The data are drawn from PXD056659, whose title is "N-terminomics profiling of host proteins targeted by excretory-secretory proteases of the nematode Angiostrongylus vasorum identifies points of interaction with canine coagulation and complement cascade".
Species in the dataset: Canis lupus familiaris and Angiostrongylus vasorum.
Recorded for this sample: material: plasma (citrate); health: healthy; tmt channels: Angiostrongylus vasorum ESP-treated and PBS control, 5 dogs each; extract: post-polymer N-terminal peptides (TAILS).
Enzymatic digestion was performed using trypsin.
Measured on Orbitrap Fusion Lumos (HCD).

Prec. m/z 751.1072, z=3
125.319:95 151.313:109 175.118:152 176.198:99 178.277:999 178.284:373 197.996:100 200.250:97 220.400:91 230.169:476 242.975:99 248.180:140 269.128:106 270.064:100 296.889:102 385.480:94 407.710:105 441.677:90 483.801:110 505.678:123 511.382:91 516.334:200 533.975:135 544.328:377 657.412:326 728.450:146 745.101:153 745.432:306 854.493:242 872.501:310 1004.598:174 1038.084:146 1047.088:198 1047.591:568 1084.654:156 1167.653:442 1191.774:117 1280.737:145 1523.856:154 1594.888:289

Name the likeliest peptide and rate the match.
[TMT6plex]-SNLIAGSVLYIEEK[TMT6plex]TR (high)

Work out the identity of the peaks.
intact tag (230.169), y7 (1167.653), b3 (544.328), b4 (657.412), b7 (872.501), p-NH3+++ (745.432), y12 (1594.888), y13++ (854.493), a3 (516.334), y6 (1004.598), b9 (1084.654), y11 (1523.856), p-H2O+++ (745.101), y1 (175.118), b5 (728.450), y8 (1280.737)

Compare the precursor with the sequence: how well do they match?
Theoretical m/z = 751.1069, thus error = +0.4 ppm.

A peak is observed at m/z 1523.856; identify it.
You are looking at y11 at m/z 1523.856, which corresponds to the last 11 residues (GSVLYIEEKTR), charge 1+.

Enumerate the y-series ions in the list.
y1, y6, y7, y8, y11, y12 and y13.